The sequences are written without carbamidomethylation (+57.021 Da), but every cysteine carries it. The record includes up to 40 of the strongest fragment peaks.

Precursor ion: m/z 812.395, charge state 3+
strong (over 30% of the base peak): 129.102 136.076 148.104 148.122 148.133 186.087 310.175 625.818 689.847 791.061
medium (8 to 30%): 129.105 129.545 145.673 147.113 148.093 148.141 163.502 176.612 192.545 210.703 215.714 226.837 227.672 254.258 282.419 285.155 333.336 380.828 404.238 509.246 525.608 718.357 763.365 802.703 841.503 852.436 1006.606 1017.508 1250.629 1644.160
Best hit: RFDRYNAVIDQM[Oxidation]LEEGTAYK (probable)
Matched intensity: 40%
Source protein: Glutamate--tRNA ligase (gltX, Q8XBN2)
Taxon: Escherichia coli
Precursor neutral mass: 2434.163 Da
Residues whose order the peaks leave open: R1-D10, L13-A18
Peak labels:
- 129.102: y1-H2O
- 625.818: b10^2
- 791.061: precursor-CH4SO^3
- 136.076: immonium Y
- 310.175: y2
- 689.847: b11^2
- 763.365: b12^2
- 1250.629: b10
- 285.155: int NAV
- 147.113: y1

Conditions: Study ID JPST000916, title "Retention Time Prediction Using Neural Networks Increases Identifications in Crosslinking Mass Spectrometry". The sample under study is from Escherichia coli. Conditions of this sample: material: Fanconi anaemia monoubiquitin ligase complex; extract: SCX fractionation; fraction: SCX 25 to 28. Protease: trypsin. Data were collected on Q Exactive.